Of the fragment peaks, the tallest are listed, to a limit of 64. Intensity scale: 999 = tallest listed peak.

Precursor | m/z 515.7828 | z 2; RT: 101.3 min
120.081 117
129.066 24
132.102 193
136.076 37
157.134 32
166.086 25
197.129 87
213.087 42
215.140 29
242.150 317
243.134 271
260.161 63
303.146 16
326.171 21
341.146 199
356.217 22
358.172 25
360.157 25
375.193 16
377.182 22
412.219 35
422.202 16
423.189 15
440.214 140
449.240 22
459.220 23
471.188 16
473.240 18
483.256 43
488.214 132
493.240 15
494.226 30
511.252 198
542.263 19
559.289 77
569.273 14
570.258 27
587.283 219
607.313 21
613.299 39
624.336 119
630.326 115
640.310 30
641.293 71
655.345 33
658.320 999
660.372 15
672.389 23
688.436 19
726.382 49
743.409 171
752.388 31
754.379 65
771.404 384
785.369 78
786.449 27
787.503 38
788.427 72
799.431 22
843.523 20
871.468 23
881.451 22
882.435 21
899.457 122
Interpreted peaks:
mz,ion
132.102,y1 +L
260.161,y2 +Q
360.157,b3 +FPD
488.214,b4 +Q
587.283,b5 +V
658.320,b6 +A
771.404,b7 +I
899.457,b8 +Q
242.150,y2-18
243.134,y2-17
356.217,y3-17
471.188,b4-17
569.273,b5-18
570.258,b5-17
640.310,b6-18
641.293,b6-17
754.379,b7-17
881.451,b8-18
882.435,b8-17
559.289,a5
630.326,a6
743.409,a7
871.468,a8
213.087,internal PD
341.146,internal PDQ
440.214,internal PDQV
511.252,internal PDQVA
624.336,internal PDQVAI
120.081,imm(F)
Sequence: FPDQVAIQL
Assignment confidence: 95%
Next best: nothing close
Elemental formula: C48H75N11O14 | Calculated monoisotopic mass: 1029.5495 Da | Precursor error: +1.5 ppm | Matched intensity: 80% | Cleavages seen: 6 of 8 | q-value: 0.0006 | Protein match: Glycogen phosphorylase, liver form (PYGL, P06737) | Protein's organism: Homo sapiens | Order taken from the database: F1-D3

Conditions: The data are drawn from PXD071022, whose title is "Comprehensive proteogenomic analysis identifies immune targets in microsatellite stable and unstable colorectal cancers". Taxon: Homo sapiens. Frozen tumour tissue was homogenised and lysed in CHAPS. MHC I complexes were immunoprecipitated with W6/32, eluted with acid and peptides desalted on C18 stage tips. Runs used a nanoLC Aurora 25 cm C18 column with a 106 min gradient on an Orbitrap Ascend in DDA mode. Experimental condition: material: primary tumor tissue (large intestine); clinical group: colorectal adenocarcinoma; extract: HLA class I peptides (W6/32 immunoprecipitation). No protease was used to prepare these peptides. Run on Orbitrap Ascend.